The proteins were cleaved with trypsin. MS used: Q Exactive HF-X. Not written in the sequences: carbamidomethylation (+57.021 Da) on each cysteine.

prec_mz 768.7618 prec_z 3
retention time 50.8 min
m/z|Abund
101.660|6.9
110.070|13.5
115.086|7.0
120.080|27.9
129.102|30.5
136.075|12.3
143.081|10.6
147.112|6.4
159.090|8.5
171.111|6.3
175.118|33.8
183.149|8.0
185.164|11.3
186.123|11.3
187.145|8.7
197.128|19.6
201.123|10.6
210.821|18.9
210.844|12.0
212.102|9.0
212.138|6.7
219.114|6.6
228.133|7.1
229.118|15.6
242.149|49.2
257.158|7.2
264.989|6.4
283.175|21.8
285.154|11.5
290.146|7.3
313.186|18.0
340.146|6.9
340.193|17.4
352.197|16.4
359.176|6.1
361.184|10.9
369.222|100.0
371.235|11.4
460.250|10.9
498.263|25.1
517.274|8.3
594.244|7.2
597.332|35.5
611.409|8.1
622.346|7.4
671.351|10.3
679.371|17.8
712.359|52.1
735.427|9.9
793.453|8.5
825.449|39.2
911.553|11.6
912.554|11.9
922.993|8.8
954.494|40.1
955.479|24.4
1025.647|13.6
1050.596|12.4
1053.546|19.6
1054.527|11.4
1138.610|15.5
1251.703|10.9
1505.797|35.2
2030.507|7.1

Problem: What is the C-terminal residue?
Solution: Arginine (R)

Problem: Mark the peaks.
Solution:
- 115.086: a(2)
- 120.080: Imm-F
- 143.081: b(2)
- 171.111: int. AV
- 175.118: y(1)
- 186.123: int. GK
- 201.123: int. VE-CO
- 212.102: int. GPG
- 219.114: int. AF
- 229.118: int. VE
- 242.149: b(3)
- 283.175: int. PGK
- 313.186: b(4)
- 340.193: int. GPGK
- 352.197: y(3)-NH3
- 369.222: y(3)
- 460.250: b(5)
- 498.263: y(4)
- 517.274: b(6)
- 597.332: y(5)
- 671.351: b(8)
- 712.359: y(6)
- 825.449: y(7)
- 922.993: y(17)(2+)
- 954.494: y(8)
- 1053.546: y(9)
- 1138.610: b(12)
- 1251.703: b(13)
- 1505.797: y(13)

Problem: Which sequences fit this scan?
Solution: AAVAFGPGKPLEIVEIDVEPPR
Posterior probability: 99%

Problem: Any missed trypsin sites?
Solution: None.

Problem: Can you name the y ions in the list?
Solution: y1, y3, y4, y5, y6, y7, y8, y9, y13 and y17.

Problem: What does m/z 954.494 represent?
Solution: At m/z 954.494 the ion is y(8), which denotes the last 8 residues (EIDVEPPR), charge 1+.

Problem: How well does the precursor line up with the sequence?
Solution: Taking 768.7581 as the calculated m/z, the error equals +4.8 ppm.